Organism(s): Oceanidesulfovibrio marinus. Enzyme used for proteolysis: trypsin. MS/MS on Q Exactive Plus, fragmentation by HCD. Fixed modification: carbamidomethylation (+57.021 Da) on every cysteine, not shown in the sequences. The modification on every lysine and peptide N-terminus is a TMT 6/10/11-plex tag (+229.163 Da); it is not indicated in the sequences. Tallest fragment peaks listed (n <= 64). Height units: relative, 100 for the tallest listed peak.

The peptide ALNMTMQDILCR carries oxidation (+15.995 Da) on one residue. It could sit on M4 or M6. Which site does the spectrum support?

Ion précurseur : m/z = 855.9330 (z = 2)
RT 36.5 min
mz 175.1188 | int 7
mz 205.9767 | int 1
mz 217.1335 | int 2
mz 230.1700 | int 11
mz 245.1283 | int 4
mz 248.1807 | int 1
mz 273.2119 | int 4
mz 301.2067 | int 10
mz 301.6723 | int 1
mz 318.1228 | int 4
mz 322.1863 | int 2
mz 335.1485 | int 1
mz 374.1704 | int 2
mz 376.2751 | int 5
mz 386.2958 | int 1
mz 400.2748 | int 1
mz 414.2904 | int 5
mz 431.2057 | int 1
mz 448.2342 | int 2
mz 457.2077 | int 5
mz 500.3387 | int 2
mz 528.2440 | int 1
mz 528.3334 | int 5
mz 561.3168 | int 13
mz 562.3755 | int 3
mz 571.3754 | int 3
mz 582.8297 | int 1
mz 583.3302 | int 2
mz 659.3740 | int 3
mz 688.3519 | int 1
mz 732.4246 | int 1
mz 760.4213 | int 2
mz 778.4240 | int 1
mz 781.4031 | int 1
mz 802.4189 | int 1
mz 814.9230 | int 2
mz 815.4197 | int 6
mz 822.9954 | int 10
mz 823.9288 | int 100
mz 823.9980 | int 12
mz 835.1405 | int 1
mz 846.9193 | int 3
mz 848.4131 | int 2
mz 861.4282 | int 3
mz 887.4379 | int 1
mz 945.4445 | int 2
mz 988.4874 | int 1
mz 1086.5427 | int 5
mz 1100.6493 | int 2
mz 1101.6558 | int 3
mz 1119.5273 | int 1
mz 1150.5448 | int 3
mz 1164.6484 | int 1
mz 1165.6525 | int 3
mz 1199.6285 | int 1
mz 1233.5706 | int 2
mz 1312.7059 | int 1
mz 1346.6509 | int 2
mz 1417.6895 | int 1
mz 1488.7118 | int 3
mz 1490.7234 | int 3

Checked against b(4) at 659.3740 and b(5) at 760.4213: M6 fits, no fit for M4. So it is M6: ALNMTM[+15.9949]QDILCR.

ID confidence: high, 99%
Marked peaks: y(1) = 175.1188; y(2) = 335.1485; y(3) = 448.2342; y(4) = 561.3168; b(1) = 301.2067; b(2) = 414.2904; b(3) = 528.3334; b(4) = 659.3740; b(5) = 760.4213; b(8) = 1150.5448; y(2)-NH3 = 318.1228; y(3)-NH3 = 431.2057; y(7)-CH4SO = 887.4379; y(8)-CH4SO = 988.4874; y(9)-CH4SO = 1119.5273; y(10)-CH4SO = 1233.5706; y(11)-CH4SO = 1346.6509; b(8)-CH4SO = 1086.5427; b(9)-CH4SO = 1199.6285; b(10)-CH4SO = 1312.7059; a(1) = 273.2119; a(2) = 386.2958; a(3) = 500.3387; a(5) = 732.4246; precursor-CH4SO²⁺ = 823.9288; precursor-H2O²⁺ = 846.9193; tag ion = 230.1700